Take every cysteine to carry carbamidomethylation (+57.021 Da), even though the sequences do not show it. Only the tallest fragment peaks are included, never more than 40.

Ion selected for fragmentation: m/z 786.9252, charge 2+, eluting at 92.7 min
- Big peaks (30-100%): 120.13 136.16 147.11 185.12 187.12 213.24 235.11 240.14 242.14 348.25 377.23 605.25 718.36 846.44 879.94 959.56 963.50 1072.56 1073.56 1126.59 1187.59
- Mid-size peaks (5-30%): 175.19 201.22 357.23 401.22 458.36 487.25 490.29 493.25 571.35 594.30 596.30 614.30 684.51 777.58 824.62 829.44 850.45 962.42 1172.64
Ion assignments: 147.11 y1, 377.23 y3, 490.29 y4, 605.25 y5, 718.36 y6, 846.44 y7, 959.56 y8, 1072.56 y9, 1187.59 y10, 594.30 y10^2, 614.30 b6, 829.44 y7-NH3, 240.14 b3-H2O, 596.30 b6-H2O
What it could be: {"GSLQDLLQLDLTEK": 0.90}
Theoretical neutral mass: 1571.8407 Da | Mass error: -3.1 ppm | Explained intensity: 41% | Backbone bonds with an ion: 9 of 13 | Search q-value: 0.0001 | Observed mass: 1571.836 Da

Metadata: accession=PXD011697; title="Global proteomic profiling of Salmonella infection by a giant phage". Origin (species): Salmonella phage SPN3US. Cleavage enzyme: trypsin. What were the spectra measured on? Orbitrap Fusion Lumos. Fragment tolerance: 0.5 m/z.